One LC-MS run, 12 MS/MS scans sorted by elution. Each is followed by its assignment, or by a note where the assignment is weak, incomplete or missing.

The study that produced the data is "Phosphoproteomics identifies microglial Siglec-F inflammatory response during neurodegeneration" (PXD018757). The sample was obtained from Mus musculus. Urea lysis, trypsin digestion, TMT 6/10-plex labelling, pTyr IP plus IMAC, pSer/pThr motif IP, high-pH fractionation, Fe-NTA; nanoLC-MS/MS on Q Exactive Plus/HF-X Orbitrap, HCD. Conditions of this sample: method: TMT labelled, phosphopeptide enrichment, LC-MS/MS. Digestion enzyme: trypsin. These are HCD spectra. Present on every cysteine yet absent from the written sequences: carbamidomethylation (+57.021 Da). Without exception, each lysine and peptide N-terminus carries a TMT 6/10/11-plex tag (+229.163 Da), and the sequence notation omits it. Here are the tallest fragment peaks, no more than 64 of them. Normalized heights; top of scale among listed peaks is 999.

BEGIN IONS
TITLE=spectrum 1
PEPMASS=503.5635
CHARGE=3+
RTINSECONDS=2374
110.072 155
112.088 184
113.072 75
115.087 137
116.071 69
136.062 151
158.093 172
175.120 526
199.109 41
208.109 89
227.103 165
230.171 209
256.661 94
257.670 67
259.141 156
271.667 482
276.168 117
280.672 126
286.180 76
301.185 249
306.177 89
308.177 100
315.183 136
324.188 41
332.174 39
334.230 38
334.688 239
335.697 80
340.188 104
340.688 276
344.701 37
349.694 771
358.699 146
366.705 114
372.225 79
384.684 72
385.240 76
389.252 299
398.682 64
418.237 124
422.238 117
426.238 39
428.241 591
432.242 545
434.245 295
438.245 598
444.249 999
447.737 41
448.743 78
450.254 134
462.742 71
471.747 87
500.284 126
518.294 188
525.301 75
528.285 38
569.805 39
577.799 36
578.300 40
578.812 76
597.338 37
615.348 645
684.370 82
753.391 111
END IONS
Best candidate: SSRS(+79.97)S(+79.97)PELTR, probability 0.35 or S(+79.97)SRSS(+79.97)PELTR, probability 0.35 or SS(+79.97)RSS(+79.97)PELTR, probability 0.30
The peaks do not settle the modification site.
Organism: Mus musculus | Precursor neutral mass: 1507.669 Da
Peak annotations (best match): [(112.088, "immonium R-NH3"), (158.093, "y1-NH3"), (175.120, "y1"), (230.171, "whole tag"), (259.141, "y2-NH3"), (271.667, "b3-H2O²⁺"), (276.168, "y2"), (280.672, "b3²⁺"), (308.177, "y5²⁺"), (315.183, "b4-H3PO4²⁺"), (340.188, "internal-PEL"), (372.225, "y3-NH3"), (389.252, "y3"), (398.682, "b5-H3PO4²⁺"), (500.284, "y4-H2O"), (518.294, "y4"), (597.338, "y5-H2O"), (615.348, "y5"), (684.370, "y6-H3PO4")]

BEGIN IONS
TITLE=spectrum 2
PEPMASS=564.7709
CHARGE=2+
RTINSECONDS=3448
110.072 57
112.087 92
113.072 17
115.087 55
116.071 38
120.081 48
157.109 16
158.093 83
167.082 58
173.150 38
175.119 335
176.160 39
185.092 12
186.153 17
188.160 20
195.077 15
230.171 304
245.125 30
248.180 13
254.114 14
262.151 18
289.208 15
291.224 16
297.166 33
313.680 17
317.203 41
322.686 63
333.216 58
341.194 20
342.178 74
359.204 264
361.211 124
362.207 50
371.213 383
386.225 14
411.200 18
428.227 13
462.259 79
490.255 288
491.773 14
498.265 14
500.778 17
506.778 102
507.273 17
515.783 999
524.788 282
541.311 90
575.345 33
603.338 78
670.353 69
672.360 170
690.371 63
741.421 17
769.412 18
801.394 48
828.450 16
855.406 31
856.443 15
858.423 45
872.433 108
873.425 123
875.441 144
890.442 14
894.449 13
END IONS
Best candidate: MELS(+79.97)PSR, probability 0.99
Molecular formula: C41[13C]4H79N11[15N]O17PS | Intensity explained: 62% | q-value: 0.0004 | Organism: Mus musculus | Precursor neutral mass: 1127.527 Da
Peak annotations: [(112.087, "immonium R-NH3"), (157.109, "y1-H2O"), (158.093, "y1-NH3"), (167.082, "internal-PS-H2O"), (175.119, "y1"), (185.092, "internal-PS"), (230.171, "whole tag"), (245.125, "y2-NH3"), (262.151, "y2"), (333.216, "a1"), (341.194, "y3-H2O"), (342.178, "y3-NH3"), (359.204, "y3"), (361.211, "b1"), (428.227, "y4-H3PO4"), (462.259, "a2"), (490.255, "b2"), (515.783, "parent-H3PO4²⁺"), (541.311, "y5-H3PO4"), (575.345, "a3"), (603.338, "b3"), (670.353, "y6-H3PO4"), (672.360, "b4-H3PO4"), (769.412, "b5-H3PO4"), (856.443, "b6-H3PO4")]

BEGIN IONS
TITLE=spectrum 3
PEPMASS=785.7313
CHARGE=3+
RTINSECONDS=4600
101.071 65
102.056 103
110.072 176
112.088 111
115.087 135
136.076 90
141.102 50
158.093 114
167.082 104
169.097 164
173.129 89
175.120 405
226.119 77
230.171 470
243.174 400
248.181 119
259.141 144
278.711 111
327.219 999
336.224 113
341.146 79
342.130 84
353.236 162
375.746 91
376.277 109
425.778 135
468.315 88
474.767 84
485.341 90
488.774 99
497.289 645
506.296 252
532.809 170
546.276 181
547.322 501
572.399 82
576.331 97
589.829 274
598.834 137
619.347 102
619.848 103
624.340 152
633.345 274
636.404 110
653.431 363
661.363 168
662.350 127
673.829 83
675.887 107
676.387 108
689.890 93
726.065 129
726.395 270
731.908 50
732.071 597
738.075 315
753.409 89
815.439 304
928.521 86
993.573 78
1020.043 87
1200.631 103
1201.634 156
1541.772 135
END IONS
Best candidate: VRVS(+79.97)PQDANSLM(+15.99)ANGTLTR, probability 0.99
Molecular formula: C91[13C]4H165N29[15N]O35PS | Intensity explained: 55% | Precursor neutral mass: 2354.172 Da
Peak annotations: [(101.071, "immonium Q"), (112.088, "immonium R-NH3"), (158.093, "y1-NH3"), (175.120, "y1"), (226.119, "internal-PQ"), (230.171, "whole tag"), (243.174, "b2²⁺"), (259.141, "y2-NH3"), (327.219, "b4-H3PO4²⁺"), (341.146, "internal-PQD"), (375.746, "b5-H3PO4²⁺"), (468.315, "b2-NH3"), (485.341, "b2"), (497.289, "b7-H3PO4²⁺"), (532.809, "b8-H3PO4²⁺"), (546.276, "b7²⁺"), (547.322, "y5"), (589.829, "b9-H3PO4²⁺"), (633.345, "b10-H3PO4²⁺"), (653.431, "b4-H3PO4"), (661.363, "y6"), (689.890, "b11-H3PO4²⁺"), (815.439, "y8-CH4SO"), (928.521, "y9-CH4SO"), (993.573, "b7-H3PO4"), (1200.631, "y12-CH4SO")]

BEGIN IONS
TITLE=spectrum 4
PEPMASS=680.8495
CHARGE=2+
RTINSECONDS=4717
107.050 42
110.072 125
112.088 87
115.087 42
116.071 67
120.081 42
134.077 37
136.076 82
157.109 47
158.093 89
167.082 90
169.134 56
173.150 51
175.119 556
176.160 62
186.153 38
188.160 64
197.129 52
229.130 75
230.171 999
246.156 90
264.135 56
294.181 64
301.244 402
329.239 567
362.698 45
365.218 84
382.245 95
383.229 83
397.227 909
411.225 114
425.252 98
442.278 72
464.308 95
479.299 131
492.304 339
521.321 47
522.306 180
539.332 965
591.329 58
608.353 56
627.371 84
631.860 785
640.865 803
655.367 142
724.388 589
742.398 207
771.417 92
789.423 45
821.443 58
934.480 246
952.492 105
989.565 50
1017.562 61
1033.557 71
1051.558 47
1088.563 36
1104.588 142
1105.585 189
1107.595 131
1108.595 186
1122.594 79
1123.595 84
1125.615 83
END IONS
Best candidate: VYYS(+79.97)PPVAR, probability 0.99
Molecular formula: C58[13C]4H95N13[15N]O18P | Intensity explained: 61% | Organism: Mus musculus | Precursor neutral mass: 1359.684 Da
Peak annotations: [(112.088, "immonium R-NH3"), (136.076, "immonium Y"), (157.109, "y1-H2O"), (158.093, "y1-NH3"), (169.134, "internal-PV-CO"), (175.119, "y1"), (197.129, "internal-PV"), (229.130, "y2-NH3"), (230.171, "whole tag"), (246.156, "y2"), (294.181, "internal-PPV"), (301.244, "a1"), (329.239, "b1"), (365.218, "internal-PPVA"), (425.252, "y4-NH3"), (442.278, "y4"), (464.308, "a2"), (492.304, "b2"), (522.306, "y5-NH3"), (539.332, "y5"), (608.353, "y6-H3PO4"), (627.371, "a3"), (631.860, "parent-H3PO4²⁺"), (655.367, "b3"), (724.388, "b4-H3PO4"), (771.417, "y7-H3PO4"), (821.443, "b5-H3PO4"), (934.480, "y8-H3PO4"), (1017.562, "b7-H3PO4")]

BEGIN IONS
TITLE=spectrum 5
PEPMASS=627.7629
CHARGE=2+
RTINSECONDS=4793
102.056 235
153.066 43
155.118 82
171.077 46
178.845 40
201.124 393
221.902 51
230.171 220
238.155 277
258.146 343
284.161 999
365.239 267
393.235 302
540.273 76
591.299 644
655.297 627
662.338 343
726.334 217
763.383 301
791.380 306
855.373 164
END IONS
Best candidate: YM(+15.99)DAETS(+79.97)L, probability 0.85 or YM(+15.99)DAET(+79.97)SL, probability 0.10
The peaks do not settle the modification site.
Molecular formula: C47[13C]4H81N9[15N]O22PS | Intensity explained: 64% | Organism: Mus musculus | Precursor neutral mass: 1253.511 Da
Peak annotations (best match): [(102.056, "immonium E"), (201.124, "y2-H3PO4"), (230.171, "whole tag"), (365.239, "a1"), (393.235, "b1"), (540.273, "b2"), (591.299, "b3-CH4SO"), (655.297, "b3"), (662.338, "b4-CH4SO"), (726.334, "b4"), (791.380, "b5-CH4SO"), (855.373, "b5")]

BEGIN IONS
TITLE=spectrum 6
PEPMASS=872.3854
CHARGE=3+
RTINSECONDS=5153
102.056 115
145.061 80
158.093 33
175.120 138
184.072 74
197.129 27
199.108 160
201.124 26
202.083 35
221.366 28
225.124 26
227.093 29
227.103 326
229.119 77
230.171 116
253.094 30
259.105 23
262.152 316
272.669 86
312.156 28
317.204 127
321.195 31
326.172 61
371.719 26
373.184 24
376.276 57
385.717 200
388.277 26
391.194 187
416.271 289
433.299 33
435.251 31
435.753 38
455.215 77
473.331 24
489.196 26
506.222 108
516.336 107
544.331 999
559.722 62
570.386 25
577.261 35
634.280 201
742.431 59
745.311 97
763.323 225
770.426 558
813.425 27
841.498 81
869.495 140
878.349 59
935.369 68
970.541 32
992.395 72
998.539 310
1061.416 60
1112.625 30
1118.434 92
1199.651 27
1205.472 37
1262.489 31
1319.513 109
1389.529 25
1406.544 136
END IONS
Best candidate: SVQPEVELSGGSGS(+79.97)GGDEGADESR, probability 0.98
Molecular formula: C98[13C]4H165N29[15N]O48P | Intensity explained: 88% | Organism: Mus musculus | Precursor neutral mass: 2614.134 Da
Peak annotations: [(102.056, "immonium E"), (145.061, "internal-SG"), (158.093, "y1-NH3"), (175.120, "y1"), (184.072, "internal-SGG-H2O"), (199.108, "internal-PE-CO"), (201.124, "internal-LS"), (202.083, "internal-SGG"), (227.103, "internal-PE"), (229.119, "internal-EV"), (230.171, "whole tag"), (259.105, "internal-GGSG"), (262.152, "y2"), (317.204, "b1"), (326.172, "internal-PEV"), (373.184, "y3-H2O"), (388.277, "a2"), (391.194, "y3"), (416.271, "b2"), (455.215, "internal-PEVE"), (489.196, "y4-NH3"), (506.222, "y4"), (516.336, "a3"), (544.331, "b3"), (559.722, "y12-H3PO4²⁺"), (577.261, "y5"), (634.280, "y6"), (742.431, "a5"), (745.311, "y7-H2O"), (763.323, "y7"), (770.426, "b5"), (841.498, "a6"), (869.495, "b6"), (878.349, "y8"), (935.369, "y9"), (970.541, "a7"), (992.395, "y10"), (998.539, "b7"), (1061.416, "y11-H3PO4"), (1118.434, "y12-H3PO4"), (1205.472, "y13-H3PO4"), (1262.489, "y14-H3PO4"), (1319.513, "y15-H3PO4"), (1406.544, "y16-H3PO4")]

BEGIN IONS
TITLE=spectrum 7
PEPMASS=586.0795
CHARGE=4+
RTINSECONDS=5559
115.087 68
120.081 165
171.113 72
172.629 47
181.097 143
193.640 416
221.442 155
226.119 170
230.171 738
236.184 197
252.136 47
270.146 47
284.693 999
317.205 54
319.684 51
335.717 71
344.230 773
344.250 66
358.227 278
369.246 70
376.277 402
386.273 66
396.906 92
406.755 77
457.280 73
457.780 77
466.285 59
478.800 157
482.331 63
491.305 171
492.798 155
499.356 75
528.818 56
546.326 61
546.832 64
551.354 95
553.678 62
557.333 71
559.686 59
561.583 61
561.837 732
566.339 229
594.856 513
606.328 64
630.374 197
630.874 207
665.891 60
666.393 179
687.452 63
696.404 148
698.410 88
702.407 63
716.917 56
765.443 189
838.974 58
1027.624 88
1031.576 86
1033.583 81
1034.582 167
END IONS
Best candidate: RIS(+79.97)FPTAAPQKDDK, probability 0.99
Molecular formula: C93[13C]12H173N23[15N]3O31P | Intensity explained: 55% | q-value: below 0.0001 | Organism: Mus musculus | Precursor neutral mass: 2340.289 Da
Peak annotations: [(120.081, "immonium F"), (193.640, "b1²⁺"), (226.119, "internal-PQ"), (230.171, "whole tag"), (252.136, "internal-PTA-H2O"), (270.146, "internal-PTA"), (284.693, "b3-H3PO4²⁺"), (358.227, "b4-H3PO4²⁺"), (376.277, "y1"), (386.273, "b1"), (396.906, "y6³⁺"), (406.755, "b5-H3PO4²⁺"), (457.280, "b6-H3PO4²⁺"), (457.780, "b6-H3PO4²⁺ 13C"), (482.331, "b2-NH3"), (491.305, "y2"), (492.798, "b7-H3PO4²⁺"), (499.356, "b2"), (546.326, "y5²⁺"), (546.832, "y5²⁺ 13C"), (561.583, "parent-H3PO4⁴⁺"), (594.856, "y6²⁺"), (606.328, "y3"), (630.374, "y7²⁺"), (630.874, "y7²⁺ 13C"), (665.891, "y8²⁺"), (698.410, "internal-PQKD")]

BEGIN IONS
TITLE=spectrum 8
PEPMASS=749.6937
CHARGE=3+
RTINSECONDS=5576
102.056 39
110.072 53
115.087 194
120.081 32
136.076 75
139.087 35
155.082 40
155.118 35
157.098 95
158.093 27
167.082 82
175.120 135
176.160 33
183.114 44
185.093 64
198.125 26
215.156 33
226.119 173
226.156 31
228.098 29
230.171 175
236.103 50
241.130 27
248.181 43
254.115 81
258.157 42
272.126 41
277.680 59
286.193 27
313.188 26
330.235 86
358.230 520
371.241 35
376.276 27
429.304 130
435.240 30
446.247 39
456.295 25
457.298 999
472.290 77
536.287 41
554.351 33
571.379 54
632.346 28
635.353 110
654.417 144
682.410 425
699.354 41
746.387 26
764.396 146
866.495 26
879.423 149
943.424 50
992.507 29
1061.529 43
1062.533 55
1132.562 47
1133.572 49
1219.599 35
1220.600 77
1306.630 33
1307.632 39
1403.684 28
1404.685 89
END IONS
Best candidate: QVPQPSS(+79.97)ASLDEYTLM(+15.99)R, probability 0.50 or QVPQPSSAS(+79.97)LDEYTLM(+15.99)R, probability 0.45
The peaks do not settle the modification site.
Organism: Mus musculus | Precursor neutral mass: 2246.059 Da
Peak annotations (best match): [(102.056, "immonium E"), (136.076, "immonium Y"), (157.098, "internal-PS-CO"), (158.093, "y1-NH3"), (167.082, "internal-PS-H2O"), (175.120, "y1"), (185.093, "internal-PS"), (198.125, "internal-PQ-CO"), (226.119, "internal-PQ"), (230.171, "whole tag"), (258.157, "y2-CH4SO"), (330.235, "a1"), (358.230, "b1"), (371.241, "y3-CH4SO"), (429.304, "a2"), (435.240, "y3"), (457.298, "b2"), (472.290, "y4-CH4SO"), (536.287, "y4"), (554.351, "b3"), (635.353, "y5-CH4SO"), (654.417, "a4"), (682.410, "b4"), (699.354, "y5"), (764.396, "y6-CH4SO"), (866.495, "b6"), (879.423, "y7-CH4SO"), (943.424, "y7"), (992.507, "y8-CH4SO")]

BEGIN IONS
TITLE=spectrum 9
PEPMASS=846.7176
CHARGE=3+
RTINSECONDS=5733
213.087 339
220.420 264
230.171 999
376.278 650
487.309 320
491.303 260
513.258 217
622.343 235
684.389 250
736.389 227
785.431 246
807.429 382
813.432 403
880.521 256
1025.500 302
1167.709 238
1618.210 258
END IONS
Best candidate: GISQS(+79.97)EPDLSCM(+15.99)TANMDK, probability 0.95
Molecular formula: C94[13C]8H171N24[15N]2O40PS3 | Intensity explained: 75% | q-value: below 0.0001 | Organism: Mus musculus | Precursor neutral mass: 2537.131 Da
Peak annotations: [(213.087, "internal-PD"), (230.171, "whole tag"), (376.278, "y1"), (487.309, "b3"), (491.303, "y2"), (622.343, "y3"), (684.389, "b5-H3PO4"), (736.389, "y4"), (807.429, "y5"), (813.432, "b6-H3PO4"), (1025.500, "b8-H3PO4")]

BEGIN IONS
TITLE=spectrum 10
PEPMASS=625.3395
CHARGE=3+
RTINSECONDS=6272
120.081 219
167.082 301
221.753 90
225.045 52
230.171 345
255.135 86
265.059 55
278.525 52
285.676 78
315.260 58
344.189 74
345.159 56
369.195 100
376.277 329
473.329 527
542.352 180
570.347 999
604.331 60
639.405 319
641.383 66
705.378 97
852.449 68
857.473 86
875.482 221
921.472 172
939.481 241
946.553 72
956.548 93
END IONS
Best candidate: IM(+15.99)NTFSVVPS(+79.97)PK, probability 0.99
Molecular formula: C76[13C]8H139N16[15N]2O25PS | Intensity explained: 60% | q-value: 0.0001 | Precursor neutral mass: 1872.997 Da
Peak annotations: [(120.081, "immonium F"), (230.171, "whole tag"), (265.059, "internal-PS(+79.97)"), (315.260, "a1"), (369.195, "y4²⁺"), (376.277, "y1"), (473.329, "y2"), (542.352, "y3-H3PO4"), (604.331, "b3"), (639.405, "y4-H3PO4"), (641.383, "b4-CH4SO"), (705.378, "b4"), (852.449, "b5"), (875.482, "b6-CH4SO"), (921.472, "b6-H2O"), (939.481, "b6")]

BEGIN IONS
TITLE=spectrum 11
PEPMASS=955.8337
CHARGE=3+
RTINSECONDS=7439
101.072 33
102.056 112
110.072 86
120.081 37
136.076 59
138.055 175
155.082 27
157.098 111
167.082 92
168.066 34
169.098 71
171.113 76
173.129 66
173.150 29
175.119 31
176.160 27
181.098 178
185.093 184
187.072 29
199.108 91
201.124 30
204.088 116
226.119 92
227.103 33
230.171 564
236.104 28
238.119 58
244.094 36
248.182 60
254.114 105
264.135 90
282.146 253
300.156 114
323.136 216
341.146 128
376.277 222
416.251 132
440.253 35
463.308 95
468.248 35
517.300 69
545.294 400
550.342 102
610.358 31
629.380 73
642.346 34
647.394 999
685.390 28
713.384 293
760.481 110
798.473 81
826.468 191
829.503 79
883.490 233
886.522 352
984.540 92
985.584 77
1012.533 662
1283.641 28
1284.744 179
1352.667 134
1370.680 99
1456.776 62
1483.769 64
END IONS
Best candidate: WEPALGEPSSSIPTTVGS(+79.97)LPSSK, probability 0.99
Molecular formula: C119[13C]8H204N27[15N]2O43P | Intensity explained: 81% | Organism: Mus musculus | Precursor neutral mass: 2864.479 Da
Peak annotations: [(102.056, "immonium E"), (157.098, "internal-VG"), (167.082, "internal-PS-H2O"), (169.098, "internal-PA"), (171.113, "internal-LG"), (173.129, "internal-SI-CO"), (181.098, "internal-PT-H2O"), (185.093, "internal-PS"), (187.072, "internal-GE"), (199.108, "internal-PT"), (201.124, "internal-SI"), (227.103, "internal-EP"), (230.171, "whole tag"), (282.146, "internal-LGE-H2O"), (300.156, "internal-LGE"), (376.277, "y1"), (416.251, "b1"), (463.308, "y2"), (468.248, "internal-PALGE"), (517.300, "a2"), (545.294, "b2"), (550.342, "y3"), (629.380, "y4-H2O"), (642.346, "b3"), (647.394, "y4"), (685.390, "a4"), (713.384, "b4"), (760.481, "y5"), (798.473, "a5"), (826.468, "b5"), (829.503, "y6-H3PO4"), (883.490, "b6"), (886.522, "y7-H3PO4"), (984.540, "a7"), (985.584, "y8-H3PO4"), (1012.533, "b7"), (1283.641, "b10"), (1284.744, "y11-H3PO4"), (1352.667, "b11-H2O"), (1370.680, "b11"), (1483.769, "b12")]

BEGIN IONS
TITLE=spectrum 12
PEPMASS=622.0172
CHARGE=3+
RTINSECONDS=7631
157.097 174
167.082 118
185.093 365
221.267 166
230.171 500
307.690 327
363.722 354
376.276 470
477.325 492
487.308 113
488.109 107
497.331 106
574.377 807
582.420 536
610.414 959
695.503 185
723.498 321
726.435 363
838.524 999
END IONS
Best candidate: GLIPS(+79.97)DVIWPTK, probability 0.85
Molecular formula: C79[13C]8H141N16[15N]2O24P | Intensity explained: 50% | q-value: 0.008 | Organism: Mus musculus | Precursor neutral mass: 1863.030 Da
Peak annotations: [(230.171, "whole tag"), (376.276, "y1"), (477.325, "y2"), (574.377, "y3"), (582.420, "a4"), (610.414, "b4")]